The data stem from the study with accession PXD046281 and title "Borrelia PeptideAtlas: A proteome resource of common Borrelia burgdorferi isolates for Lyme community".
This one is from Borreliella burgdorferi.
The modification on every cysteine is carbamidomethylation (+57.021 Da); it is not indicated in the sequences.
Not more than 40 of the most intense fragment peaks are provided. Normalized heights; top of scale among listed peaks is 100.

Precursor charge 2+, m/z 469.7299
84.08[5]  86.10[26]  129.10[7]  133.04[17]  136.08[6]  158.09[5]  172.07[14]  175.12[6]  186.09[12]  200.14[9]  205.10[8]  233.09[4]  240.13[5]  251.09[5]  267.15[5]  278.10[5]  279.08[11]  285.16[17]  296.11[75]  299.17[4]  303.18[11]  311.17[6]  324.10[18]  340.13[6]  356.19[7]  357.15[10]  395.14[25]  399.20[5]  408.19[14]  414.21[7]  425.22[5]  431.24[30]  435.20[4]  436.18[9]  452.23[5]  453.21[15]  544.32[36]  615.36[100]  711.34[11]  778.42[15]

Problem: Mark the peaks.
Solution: y_6 = 615.36 | a_2 = 296.11 | y_5 = 544.32 | y_4 = 431.24 | immonium L/I = 86.10 | b_3 = 395.14 | b_2 = 324.10 | a_1 = 133.04 | y_7 = 778.42 | y_3 = 303.18 | y_4-NH3 = 414.21 | immonium Y = 136.08 | y_1 = 175.12 | y_1-NH3 = 158.09

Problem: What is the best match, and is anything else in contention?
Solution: CYAIQAGR - secure, 99%